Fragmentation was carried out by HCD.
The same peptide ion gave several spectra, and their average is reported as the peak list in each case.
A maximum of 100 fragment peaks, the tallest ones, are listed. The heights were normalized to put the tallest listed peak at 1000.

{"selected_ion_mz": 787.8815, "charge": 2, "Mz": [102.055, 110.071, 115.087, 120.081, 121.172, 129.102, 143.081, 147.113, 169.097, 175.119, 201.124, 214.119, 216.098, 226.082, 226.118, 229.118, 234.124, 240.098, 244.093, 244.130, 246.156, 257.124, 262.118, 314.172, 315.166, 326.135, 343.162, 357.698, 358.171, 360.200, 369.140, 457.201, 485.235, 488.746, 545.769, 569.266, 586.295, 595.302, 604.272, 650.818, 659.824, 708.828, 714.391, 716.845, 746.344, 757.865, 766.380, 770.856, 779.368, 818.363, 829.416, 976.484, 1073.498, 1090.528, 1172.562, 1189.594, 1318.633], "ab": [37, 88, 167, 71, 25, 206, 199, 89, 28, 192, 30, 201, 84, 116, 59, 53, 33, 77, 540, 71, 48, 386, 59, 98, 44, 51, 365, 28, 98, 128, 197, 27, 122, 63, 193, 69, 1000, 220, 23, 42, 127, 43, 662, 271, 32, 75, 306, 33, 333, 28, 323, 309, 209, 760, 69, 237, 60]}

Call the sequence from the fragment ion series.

The uncharged mass of the precursor at m/z 787.8815 (2+) is 1573.748 Da.

y series, reading in from the C-terminus, initial value water plus a proton (19.018):
y1 175.119: +156.101 = R
y2 246.156: +71.037 = A
y3 360.200: +114.044 = N
y5 586.295: +226.095 = tentatively E + P, order unknown
y6 714.391: +128.096 = K
y7 829.416: +115.025 = D
y8 976.484: +147.068 = F
y9 1090.528: +114.044 = N
y10 1189.594: +99.066 = V
y11 1318.633: +129.039 = E
From the final y ion to the whole peptide (MH+): 256.12 = a gap consistent with Q + Q

b ions read from the N-terminal end; the starting point is a proton (1.007):
b? 143.081: +142.074 = a gap consistent with A + A
b? 257.124: +114.043 = N
b? 485.235: +228.111 = tentatively D + L/I, or E + V, or M + P, order unknown
b? 746.344: +261.109 = tentatively F + N, order unknown

Sequence with mass gaps: [142.074 Da]NEVNFDK[226.095 Da]NAR.

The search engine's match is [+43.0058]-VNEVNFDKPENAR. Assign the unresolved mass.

[+43.0058]-V weighs 142.074, for the gap of 142.074.
PE weighs 226.095, for the gap of 226.095.
The whole peptide comes to 1573.748 Da, against 1573.748 measured.

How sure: high
Ion assignments:
586.295,y5
1090.528,y9
714.391,y6
244.093,int NE
257.124,b2
343.162,int NEV
779.368,p-NH3++
829.416,y7
976.484,y8
716.845,y12++
1189.594,y10
595.302,y10++
1073.498,y9-NH3
214.119,int VN
143.081,b1
369.140,b3-NH3
545.769,y9++
175.119,y1
115.087,a1
360.200,y3
659.824,y11++
485.235,b4
226.082,int NE-H2O
358.171,a3
216.098,int NE-CO
240.098,b2-NH3
120.081,immonium F
244.130,int DK
1172.562,y10-NH3
569.266,y5-NH3
488.746,y8++
1318.633,y11
262.118,int NF
229.118,int EV
246.156,y2
650.818,y11-H2O++
102.055,immonium E
234.124,int NF-CO
746.344,b6
201.124,int EV-CO
357.698,y6++
457.201,int NEVN